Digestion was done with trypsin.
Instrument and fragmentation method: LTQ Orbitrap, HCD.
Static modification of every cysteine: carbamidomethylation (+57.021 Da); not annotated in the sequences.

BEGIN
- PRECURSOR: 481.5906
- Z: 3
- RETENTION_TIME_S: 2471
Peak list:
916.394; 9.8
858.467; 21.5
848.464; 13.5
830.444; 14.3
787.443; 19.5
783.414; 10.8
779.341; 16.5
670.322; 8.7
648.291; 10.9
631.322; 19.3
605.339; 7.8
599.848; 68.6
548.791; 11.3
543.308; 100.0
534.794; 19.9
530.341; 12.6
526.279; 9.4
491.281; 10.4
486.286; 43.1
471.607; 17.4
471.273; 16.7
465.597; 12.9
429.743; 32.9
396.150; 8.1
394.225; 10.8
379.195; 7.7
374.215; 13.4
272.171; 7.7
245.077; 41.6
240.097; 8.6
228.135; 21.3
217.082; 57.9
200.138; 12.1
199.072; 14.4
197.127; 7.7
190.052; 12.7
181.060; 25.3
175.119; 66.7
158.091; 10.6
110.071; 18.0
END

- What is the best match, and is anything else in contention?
  DEINLAK(+28.03)QEAQR
Reliability: fairly high

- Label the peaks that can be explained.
  158.091: y1-NH3, 175.119: y1, 200.138: internal-IN-CO, 217.082: a2, 228.135: internal-IN, 245.077: b2, 374.215: y3, 394.225: y6 2+, 429.743: y7 2+, 486.286: y8 2+, 526.279: b9-H2O 2+, 534.794: y9-NH3 2+, 543.308: y9 2+, 599.848: y10 2+, 631.322: y5, 787.443: y6